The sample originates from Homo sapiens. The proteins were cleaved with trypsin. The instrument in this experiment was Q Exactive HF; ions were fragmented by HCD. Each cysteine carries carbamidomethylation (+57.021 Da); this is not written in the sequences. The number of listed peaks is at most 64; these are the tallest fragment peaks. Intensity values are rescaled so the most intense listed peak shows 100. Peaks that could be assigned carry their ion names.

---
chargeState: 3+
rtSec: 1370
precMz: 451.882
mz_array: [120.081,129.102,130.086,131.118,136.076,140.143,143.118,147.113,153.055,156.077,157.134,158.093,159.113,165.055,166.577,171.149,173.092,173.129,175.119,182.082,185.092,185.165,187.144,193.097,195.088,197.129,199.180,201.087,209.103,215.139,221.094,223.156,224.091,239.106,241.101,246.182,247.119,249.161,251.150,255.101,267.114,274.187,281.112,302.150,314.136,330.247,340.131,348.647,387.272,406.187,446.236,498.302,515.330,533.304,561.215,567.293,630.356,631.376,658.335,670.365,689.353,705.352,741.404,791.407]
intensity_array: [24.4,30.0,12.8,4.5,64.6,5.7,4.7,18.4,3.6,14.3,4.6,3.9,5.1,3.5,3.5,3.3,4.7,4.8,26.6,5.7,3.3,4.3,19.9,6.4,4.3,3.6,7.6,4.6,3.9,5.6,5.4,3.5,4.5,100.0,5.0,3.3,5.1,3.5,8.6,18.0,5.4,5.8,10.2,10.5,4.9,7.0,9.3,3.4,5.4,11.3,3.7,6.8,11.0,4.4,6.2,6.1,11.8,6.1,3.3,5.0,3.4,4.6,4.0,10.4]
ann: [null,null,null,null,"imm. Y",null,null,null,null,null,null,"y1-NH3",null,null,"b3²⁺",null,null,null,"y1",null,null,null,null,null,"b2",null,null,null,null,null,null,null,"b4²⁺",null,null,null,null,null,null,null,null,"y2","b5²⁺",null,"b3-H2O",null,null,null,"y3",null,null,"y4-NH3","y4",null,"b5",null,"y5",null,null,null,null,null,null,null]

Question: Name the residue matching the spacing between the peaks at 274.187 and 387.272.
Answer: The two peaks differ by 113.085; this matches leucine or isoleucine (L/I), residue mass 113.084.

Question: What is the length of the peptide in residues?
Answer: The peptide has 11 residues.

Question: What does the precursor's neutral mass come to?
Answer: By the relation M = (m/z − 1.00728) × 3, M is 1352.624 Da.

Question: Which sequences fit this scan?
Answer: HGHDNYDQLVR (99%)

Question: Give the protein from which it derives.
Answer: Casein kinase II subunit alpha (CSNK2A1, P68400), residues 234 to 244.

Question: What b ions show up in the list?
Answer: b2, b3, b4 and b5.

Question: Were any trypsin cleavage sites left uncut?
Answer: No missed sites.